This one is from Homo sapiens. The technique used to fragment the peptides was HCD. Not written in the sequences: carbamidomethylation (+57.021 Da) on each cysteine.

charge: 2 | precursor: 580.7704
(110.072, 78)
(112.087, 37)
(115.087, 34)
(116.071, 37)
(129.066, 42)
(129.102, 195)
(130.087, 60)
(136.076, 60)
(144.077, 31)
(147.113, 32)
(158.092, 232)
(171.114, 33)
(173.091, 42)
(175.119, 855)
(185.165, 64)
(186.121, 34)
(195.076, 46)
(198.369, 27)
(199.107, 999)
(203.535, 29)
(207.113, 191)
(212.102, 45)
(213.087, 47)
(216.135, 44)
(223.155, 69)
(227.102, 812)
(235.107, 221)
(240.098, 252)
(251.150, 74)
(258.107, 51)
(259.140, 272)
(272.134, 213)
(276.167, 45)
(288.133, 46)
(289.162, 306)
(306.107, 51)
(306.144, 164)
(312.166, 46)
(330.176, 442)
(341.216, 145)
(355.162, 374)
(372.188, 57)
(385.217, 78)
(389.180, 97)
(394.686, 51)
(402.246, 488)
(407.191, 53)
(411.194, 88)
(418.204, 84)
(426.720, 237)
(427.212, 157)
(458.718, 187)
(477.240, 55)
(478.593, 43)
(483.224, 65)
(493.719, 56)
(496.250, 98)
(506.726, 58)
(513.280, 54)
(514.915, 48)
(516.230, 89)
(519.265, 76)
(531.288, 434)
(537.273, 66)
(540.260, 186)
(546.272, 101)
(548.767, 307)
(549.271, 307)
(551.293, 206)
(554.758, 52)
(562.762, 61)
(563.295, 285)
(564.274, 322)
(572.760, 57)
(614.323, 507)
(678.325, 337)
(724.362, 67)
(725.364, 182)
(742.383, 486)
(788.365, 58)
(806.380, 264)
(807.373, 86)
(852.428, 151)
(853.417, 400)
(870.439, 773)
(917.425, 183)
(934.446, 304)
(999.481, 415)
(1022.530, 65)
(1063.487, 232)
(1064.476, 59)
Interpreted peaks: y1 (175.119), y2 (289.162), y3 (402.246), y4 (531.288), y5 (678.325), y6 (806.380), y7 (934.446), y8 (1063.487), b2 (227.102), b3 (355.162), b4 (483.224), y1-NH3 (158.092), y2-NH3 (272.134), y3-NH3 (385.217), y4-H2O (513.280), y5-CH4SO (614.323), y6-CH4SO (742.383), y6-H2O (788.365), y6-H2O^2 (394.686), y7-CH4SO (870.439), y7-NH3 (917.425), y7-H2O^2 (458.718), y8-CH4SO (999.481), a2 (199.107), int(EQ-H2O) (240.098), int(EQ) (258.107), imm. R-NH3 (112.087)
Best candidate: PEQQM[Oxidation]ELNR (99%)
Formula: C46H77N15O18S
Precursor mass error: -2.5 ppm
Matched intensity: 56%
Bond coverage: 8 of 8
Source protein: Low-density lipoprotein receptor class A domain-containing protein 4 (LDLRAD4, O15165)
Protein positions: 194-202
Species: Homo sapiens
Neutral mass: 1159.526 Da